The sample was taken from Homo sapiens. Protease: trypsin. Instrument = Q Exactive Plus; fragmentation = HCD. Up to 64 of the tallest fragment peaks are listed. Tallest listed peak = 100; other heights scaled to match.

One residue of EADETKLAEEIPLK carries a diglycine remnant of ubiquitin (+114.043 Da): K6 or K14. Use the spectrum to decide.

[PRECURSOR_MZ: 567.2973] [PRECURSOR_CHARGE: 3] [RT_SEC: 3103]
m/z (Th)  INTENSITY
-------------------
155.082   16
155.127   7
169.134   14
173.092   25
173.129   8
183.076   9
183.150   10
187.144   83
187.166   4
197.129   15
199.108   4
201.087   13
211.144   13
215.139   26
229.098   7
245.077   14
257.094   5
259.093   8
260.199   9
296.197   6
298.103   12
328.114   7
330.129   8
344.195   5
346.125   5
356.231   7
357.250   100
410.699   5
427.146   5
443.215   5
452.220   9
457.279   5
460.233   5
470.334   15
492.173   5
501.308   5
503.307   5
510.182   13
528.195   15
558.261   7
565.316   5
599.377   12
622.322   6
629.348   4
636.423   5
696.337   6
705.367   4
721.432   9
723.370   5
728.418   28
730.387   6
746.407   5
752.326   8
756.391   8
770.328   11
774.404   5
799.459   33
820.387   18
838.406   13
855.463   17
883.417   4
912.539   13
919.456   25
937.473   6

The modification must be on K6, not on K14, to fit y3+ at 357.250, y6+ at 728.418 and y7+ at 799.459. EADETK[GG]LAEEIPLK, modified at K6.

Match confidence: confident
Matched peaks: [(357.25, "y3+"), (799.46, "y7+"), (728.42, "y6+"), (173.09, "a2+"), (528.20, "b5-H2O+"), (470.33, "y4+"), (201.09, "b2+"), (912.54, "y8+"), (298.10, "b3-H2O+"), (599.38, "y5+"), (770.33, "b6-H2O+"), (183.08, "b2-H2O+"), (260.20, "y2+"), (330.13, "internal-AEE"), (328.11, "internal-DET-H2O"), (427.15, "b4-H2O+"), (443.22, "internal-LAEE"), (346.13, "internal-DET"), (457.28, "internal-TK[GG]L"), (883.42, "b7-H2O+")]